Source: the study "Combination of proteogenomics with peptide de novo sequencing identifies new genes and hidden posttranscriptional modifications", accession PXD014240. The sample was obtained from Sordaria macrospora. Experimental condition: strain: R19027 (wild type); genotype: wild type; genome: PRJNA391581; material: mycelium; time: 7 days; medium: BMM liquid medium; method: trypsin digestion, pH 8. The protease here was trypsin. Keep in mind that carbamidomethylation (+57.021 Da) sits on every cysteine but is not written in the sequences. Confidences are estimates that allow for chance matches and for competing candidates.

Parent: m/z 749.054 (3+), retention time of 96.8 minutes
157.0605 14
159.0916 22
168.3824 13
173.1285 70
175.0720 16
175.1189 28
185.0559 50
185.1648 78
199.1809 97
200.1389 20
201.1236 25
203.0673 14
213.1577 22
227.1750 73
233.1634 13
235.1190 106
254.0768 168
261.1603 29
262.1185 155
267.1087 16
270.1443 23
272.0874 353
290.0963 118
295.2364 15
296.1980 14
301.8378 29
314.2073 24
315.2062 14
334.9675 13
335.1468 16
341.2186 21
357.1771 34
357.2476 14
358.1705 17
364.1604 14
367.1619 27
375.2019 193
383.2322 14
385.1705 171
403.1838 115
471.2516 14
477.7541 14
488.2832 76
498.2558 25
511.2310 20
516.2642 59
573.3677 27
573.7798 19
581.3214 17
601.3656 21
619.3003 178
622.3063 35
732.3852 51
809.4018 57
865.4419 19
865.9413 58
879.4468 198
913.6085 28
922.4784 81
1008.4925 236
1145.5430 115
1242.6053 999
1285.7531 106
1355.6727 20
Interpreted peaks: 173.1285 int SI-CO; 175.0720 a2; 175.1189 y1; 185.0559 b2-H2O; 199.1809 int IL-CO; 201.1236 int SI; 203.0673 b2; 227.1750 int IL; 233.1634 int IF-CO; 235.1190 int PH; 261.1603 int IF; 262.1185 int FN; 267.1087 int HE; 272.0874 b3-H2O; 290.0963 b3; 296.1980 int SIL-H2O; 314.2073 int SIL; 335.1468 y2; 364.1604 int PHE; 375.2019 int IFN; 385.1705 b4-H2O; 403.1838 b4; 488.2832 int LIFN; 498.2558 b5-H2O; 511.2310 int PHEF; 516.2642 b5; 619.3003 y5; 732.3852 y6; 865.4419 y14^2; 879.4468 y7; 1008.4925 y8; 1145.5430 y9; 1242.6053 y10; 1355.6727 y11
Rank 1: DSSILIFNLPHEFIGNICR (0.99)
Theoretical neutral mass: 2244.1361 Da
Backbone bonds with an ion: 13 of 18
Protein match: Glycerol-3-phosphate dehydrogenase [NAD(+)] (SMACR_01427, A0A8S8ZVL7)
Location: 228-246
Species: Sordaria macrospora
Measured neutral mass: 2244.140 Da
Order taken from the database: D1-S2, I6-N8, G15-I17